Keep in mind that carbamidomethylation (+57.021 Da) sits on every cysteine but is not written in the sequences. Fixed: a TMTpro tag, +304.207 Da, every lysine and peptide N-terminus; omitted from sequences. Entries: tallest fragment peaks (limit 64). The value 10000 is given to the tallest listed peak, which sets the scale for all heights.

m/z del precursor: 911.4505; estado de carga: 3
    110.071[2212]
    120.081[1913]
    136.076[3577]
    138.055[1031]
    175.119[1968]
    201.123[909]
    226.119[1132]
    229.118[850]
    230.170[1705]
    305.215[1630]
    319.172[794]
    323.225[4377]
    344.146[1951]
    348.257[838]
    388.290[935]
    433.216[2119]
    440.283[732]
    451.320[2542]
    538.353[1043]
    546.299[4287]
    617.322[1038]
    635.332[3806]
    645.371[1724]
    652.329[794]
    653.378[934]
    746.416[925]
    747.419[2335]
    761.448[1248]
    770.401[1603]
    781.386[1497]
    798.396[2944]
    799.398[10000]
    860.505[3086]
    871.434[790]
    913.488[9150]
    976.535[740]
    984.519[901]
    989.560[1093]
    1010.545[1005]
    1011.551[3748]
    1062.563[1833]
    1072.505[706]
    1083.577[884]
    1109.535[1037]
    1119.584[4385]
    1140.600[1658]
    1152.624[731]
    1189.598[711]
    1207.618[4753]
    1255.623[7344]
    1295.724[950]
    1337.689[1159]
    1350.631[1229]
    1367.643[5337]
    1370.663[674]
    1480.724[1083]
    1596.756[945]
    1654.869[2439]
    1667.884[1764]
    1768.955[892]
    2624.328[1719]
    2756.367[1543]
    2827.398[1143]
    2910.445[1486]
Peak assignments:
ion	m/z
y1 +R	175.12
y3 +SG	319.17
y4 +N	433.22
y5 +I	546.30
y6 +V	645.37
y7 +T	746.42
b3 +ENS	635.33
b4 +Y	798.40
b6 +IV	1010.55
b3-H2O	617.32
b11-H2O	1596.76
a4	770.40
immonium Y	136.08
intact tag	305.22
Best hit: ENSYIVEDICSGSDLTVINSGR
Est. probability: 0.90
Runners-up: -
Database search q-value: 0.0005; Precursor neutral mass: 2731.330 Da

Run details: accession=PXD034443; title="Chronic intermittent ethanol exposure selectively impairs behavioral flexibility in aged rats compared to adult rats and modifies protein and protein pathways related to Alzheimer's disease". The sample originates from Rattus norvegicus. Proteins were cut into peptides with trypsin. Acquired on Q Exactive HF.